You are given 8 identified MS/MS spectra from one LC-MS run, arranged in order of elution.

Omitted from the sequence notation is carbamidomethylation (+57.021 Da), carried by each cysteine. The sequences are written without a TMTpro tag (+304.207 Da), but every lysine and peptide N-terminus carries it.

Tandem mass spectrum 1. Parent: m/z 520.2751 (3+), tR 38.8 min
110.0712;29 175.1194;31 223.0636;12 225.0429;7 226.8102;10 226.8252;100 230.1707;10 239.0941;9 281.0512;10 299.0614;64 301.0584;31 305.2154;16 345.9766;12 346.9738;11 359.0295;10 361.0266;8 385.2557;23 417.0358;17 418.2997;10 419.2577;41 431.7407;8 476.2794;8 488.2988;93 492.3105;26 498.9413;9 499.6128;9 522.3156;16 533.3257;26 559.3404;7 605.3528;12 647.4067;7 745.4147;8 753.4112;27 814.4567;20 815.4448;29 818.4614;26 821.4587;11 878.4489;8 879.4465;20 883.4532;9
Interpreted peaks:
| m/z | ion |
|---|---|
| 175.1194 | y1 +R |
| 385.2557 | y3 +PI |
| 522.3156 | y4 +H |
| 418.2997 | b1 +L |
| 533.3257 | b2 +D |
| 753.4112 | b4 +YG |
| 605.3528 | y5-CH4SO |
| 498.9413 | precursor-CH4SO(3+) |
| 110.0712 | imm H |
| 305.2154 | cleaved tag |
Likeliest peptide: LDYGHM[Oxidation]HPIR (99%)

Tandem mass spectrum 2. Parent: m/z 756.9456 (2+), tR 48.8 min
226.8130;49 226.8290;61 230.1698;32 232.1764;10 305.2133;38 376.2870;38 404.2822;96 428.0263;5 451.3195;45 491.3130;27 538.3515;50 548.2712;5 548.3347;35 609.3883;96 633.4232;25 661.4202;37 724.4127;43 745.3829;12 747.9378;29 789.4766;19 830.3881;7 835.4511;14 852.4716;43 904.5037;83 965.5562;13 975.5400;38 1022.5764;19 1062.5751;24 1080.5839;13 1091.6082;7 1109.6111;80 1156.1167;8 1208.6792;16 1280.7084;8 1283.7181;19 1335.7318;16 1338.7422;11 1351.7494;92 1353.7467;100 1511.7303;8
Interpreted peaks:
| m/z | ion |
|---|---|
| 451.3195 | y1 +K |
| 538.3515 | y2 +S |
| 609.3883 | y3 +A |
| 724.4127 | y4 +D |
| 852.4716 | y5 +Q |
| 965.5562 | y6 +I |
| 1022.5764 | y7 +G |
| 1109.6111 | y8 +S |
| 404.2822 | b1 +V |
| 491.3130 | b2 +S |
| 548.3347 | b3 +G |
| 661.4202 | b4 +I |
| 789.4766 | b5 +Q |
| 904.5037 | b6 +D |
| 975.5400 | b7 +A |
| 1062.5751 | b8 +S |
| 835.4511 | y5-NH3 |
| 1091.6082 | y8-H2O |
| 376.2870 | a1 |
| 633.4232 | a4 |
| 747.9378 | precursor-H2O(2+) |
| 305.2133 | cleaved tag |
Likeliest peptide: VSGIQDASK (99%)

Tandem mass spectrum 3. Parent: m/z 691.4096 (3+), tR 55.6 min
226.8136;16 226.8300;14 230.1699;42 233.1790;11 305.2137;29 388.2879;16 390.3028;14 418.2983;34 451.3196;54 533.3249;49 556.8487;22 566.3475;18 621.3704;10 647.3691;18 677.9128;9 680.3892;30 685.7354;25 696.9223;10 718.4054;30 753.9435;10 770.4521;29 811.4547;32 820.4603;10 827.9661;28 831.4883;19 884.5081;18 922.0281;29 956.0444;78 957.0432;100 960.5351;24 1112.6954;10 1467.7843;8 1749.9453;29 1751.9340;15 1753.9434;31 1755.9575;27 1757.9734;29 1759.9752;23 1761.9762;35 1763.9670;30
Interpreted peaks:
| m/z | ion |
|---|---|
| 451.3196 | y1 +K |
| 566.3475 | y2 +D |
| 680.3892 | y3 +N |
| 1112.6954 | y4 +K |
| 556.8487 | y4(2+) |
| 621.3704 | y5(2+) +E |
| 677.9128 | y6(2+) +L |
| 770.4521 | y8(2+) +NA |
| 827.9661 | y9(2+) +D |
| 418.2983 | b1 +I |
| 533.3249 | b2 +D |
| 647.3691 | b3 +N |
| 718.4054 | b4 +A |
| 831.4883 | b5 +L |
| 960.5351 | b6 +E |
| 696.9223 | b7(2+) +K |
| 753.9435 | b8(2+) +N |
| 811.4547 | b9(2+) +D |
| 390.3028 | a1 |
| 685.7354 | precursor-NH3(3+) |
| 305.2137 | cleaved tag |
Likeliest peptide: IDNALEKNDK (99%)

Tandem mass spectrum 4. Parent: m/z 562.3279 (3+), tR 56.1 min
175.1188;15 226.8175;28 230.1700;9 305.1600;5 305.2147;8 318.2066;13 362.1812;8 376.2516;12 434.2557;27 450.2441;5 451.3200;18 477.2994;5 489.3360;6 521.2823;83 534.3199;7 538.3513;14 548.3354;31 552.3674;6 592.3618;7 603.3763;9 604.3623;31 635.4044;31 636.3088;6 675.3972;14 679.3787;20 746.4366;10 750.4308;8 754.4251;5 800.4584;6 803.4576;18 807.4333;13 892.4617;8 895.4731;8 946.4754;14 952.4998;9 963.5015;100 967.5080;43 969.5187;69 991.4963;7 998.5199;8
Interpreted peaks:
| m/z | ion |
|---|---|
| 451.3200 | y1 +K |
| 552.3674 | y2 +T |
| 754.4251 | y4 +SD |
| 434.2557 | y5(2+) +L |
| 603.3763 | b3 +QGL |
| 800.4584 | b6-H2O |
| 305.2147 | cleaved tag |
Likeliest peptide: QGLAGSLSDTK (90%)

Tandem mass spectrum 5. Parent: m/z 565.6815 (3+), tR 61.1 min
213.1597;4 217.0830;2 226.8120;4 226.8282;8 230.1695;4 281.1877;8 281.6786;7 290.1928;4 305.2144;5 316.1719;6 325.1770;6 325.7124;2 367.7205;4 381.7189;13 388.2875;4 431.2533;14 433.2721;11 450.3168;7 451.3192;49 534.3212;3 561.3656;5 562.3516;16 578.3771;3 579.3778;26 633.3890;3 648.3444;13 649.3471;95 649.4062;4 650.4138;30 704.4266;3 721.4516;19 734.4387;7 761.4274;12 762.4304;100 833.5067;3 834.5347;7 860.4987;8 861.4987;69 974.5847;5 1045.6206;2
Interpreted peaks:
| m/z | ion |
|---|---|
| 451.3192 | y1 +K |
| 579.3778 | y2 +Q |
| 290.1928 | y2(2+) |
| 650.4138 | y3 +A |
| 325.7124 | y3(2+) |
| 721.4516 | y4 +A |
| 834.5347 | y5 +L |
| 433.2721 | b1 +Q |
| 534.3212 | b2 +T |
| 649.3471 | b3 +D |
| 762.4304 | b4 +I |
| 861.4987 | b5 +V |
| 974.5847 | b6 +L |
| 1045.6206 | b7 +A |
| 561.3656 | y2-H2O |
| 562.3516 | y2-NH3 |
| 281.6786 | y2-NH3(2+) |
| 633.3890 | y3-NH3 |
| 704.4266 | y4-NH3 |
| 734.4387 | a4 |
| 833.5067 | a5 |
| 213.1597 | internal IV |
| 217.0830 | internal TD |
| 305.2144 | cleaved tag |
Likeliest peptide: QTDIVLAAQK (99%)

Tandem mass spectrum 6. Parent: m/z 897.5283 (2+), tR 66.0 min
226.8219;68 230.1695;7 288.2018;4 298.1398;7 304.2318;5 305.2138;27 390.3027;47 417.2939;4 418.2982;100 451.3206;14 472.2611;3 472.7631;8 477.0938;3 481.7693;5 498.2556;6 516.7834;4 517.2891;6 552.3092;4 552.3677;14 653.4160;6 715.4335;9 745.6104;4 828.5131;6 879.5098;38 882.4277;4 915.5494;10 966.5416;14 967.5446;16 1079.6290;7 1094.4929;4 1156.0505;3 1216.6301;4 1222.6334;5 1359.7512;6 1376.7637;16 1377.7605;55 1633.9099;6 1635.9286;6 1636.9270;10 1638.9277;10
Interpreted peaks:
| m/z | ion |
|---|---|
| 451.3206 | y1 +K |
| 552.3677 | y2 +T |
| 653.4160 | y3 +T |
| 879.5098 | y5 +PE |
| 966.5416 | y6 +S |
| 1079.6290 | y7 +L |
| 1376.7637 | y10 +PAE |
| 418.2982 | b1 +I |
| 715.4335 | b4 +PAE |
| 828.5131 | b5 +L |
| 915.5494 | b6 +S |
| 390.3027 | a1 |
| 298.1398 | internal PAE |
| 498.2556 | internal PAELS |
| 305.2138 | cleaved tag |
| 967.5446 | y6 isotope |
Likeliest peptide: IPAELSPETTK (99%)

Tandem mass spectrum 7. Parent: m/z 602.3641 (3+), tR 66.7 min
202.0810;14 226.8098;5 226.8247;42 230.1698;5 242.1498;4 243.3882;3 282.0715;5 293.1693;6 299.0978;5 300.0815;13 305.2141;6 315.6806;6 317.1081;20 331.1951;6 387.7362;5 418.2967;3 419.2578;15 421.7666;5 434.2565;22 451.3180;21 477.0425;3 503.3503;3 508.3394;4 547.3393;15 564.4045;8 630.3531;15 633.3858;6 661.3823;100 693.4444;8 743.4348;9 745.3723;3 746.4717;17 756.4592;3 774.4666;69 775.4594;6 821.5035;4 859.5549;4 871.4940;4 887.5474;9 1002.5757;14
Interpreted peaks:
| m/z | ion |
|---|---|
| 451.3180 | y1 +K |
| 564.4045 | y2 +L |
| 693.4444 | y3 +E |
| 821.5035 | y4 +Q |
| 419.2578 | b1 +N |
| 630.3531 | b3 +PN |
| 743.4348 | b4 +I |
| 871.4940 | b5 +Q |
| 305.2141 | cleaved tag |
Likeliest peptide: NPNIQLQELK (99%)

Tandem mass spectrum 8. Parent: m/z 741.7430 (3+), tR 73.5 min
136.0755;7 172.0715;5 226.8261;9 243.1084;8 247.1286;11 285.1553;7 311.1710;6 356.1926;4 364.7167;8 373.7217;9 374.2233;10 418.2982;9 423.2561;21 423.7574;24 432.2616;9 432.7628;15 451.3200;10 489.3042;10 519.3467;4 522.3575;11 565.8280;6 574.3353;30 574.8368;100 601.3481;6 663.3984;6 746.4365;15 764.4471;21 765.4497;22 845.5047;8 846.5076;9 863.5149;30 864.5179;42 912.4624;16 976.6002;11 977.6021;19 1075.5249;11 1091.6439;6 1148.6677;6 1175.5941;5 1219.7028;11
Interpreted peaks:
| m/z | ion |
|---|---|
| 451.3200 | y1 +K |
| 522.3575 | y2 +A |
| 912.4624 | b5 |
| 1075.5249 | b6 +Y |
| 136.0755 | imm Y |
Likeliest peptide: TYLDDYVIGQTQAK (90%)

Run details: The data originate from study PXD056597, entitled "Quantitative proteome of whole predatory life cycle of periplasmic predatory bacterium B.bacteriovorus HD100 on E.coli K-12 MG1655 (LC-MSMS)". In terms of species, the sample is from Bdellovibrio bacteriovorus HD100. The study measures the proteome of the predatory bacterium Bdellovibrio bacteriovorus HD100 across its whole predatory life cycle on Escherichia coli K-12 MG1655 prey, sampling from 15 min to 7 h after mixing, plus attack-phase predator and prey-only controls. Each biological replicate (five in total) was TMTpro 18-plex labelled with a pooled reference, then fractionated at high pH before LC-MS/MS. Experimental condition: strain: HD100 and K-12 MG1655; material: cell pellet; genotype: wild type; medium: Ca/HEPES buffer. Cleavage enzyme: trypsin. Instrument of acquisition: Orbitrap Fusion Lumos.